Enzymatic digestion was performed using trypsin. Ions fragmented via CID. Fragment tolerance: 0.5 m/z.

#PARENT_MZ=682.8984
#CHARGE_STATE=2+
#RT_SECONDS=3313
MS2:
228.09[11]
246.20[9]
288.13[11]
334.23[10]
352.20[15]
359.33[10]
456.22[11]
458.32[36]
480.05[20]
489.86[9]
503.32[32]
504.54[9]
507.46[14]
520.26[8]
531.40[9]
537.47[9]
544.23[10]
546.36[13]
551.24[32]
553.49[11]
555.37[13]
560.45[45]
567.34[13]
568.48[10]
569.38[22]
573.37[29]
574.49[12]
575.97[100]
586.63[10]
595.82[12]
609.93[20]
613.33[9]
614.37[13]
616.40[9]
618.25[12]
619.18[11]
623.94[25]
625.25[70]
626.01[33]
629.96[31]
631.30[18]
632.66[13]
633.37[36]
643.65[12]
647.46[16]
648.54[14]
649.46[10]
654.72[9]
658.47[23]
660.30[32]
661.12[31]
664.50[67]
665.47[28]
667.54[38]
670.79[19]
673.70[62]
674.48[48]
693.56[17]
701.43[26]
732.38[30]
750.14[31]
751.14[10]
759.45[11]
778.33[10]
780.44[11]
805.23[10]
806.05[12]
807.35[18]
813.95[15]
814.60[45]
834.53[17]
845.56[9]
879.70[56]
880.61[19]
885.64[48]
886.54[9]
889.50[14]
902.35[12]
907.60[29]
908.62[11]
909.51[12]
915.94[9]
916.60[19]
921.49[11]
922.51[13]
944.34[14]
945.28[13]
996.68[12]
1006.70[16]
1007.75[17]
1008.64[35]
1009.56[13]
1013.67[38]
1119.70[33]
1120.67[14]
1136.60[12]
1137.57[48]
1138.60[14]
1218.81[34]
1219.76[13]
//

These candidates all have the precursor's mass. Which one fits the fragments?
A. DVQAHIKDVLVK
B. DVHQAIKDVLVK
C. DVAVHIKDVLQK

B. Matching b and y ions: 17 for A, 22 for B and 4 for C.

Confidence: 0.99
Peak identities:
ion	m/z
y_2	246.20
b_3-H2O	334.23
b_3	352.20
y_3	359.33
y_4	458.32
y_9++	507.46
b_5	551.24
y_5-H2O	555.37
b_10++	560.45
y_5	573.37
y_5 M+1	574.49
y_10++	575.97
b_6-NH3	647.46
b_6	664.50
b_6 M+1	665.47
p-H2O++	673.70
y_6	701.43
y_7	814.60
y_8	885.64
y_8 M+1	886.54
b_8-H2O	889.50
b_8	907.60
b_8 M+1	908.62
b_9	1006.70
y_9	1013.67
b_10	1119.70
b_10 M+1	1120.67
b_11	1218.81
b_11 M+1	1219.76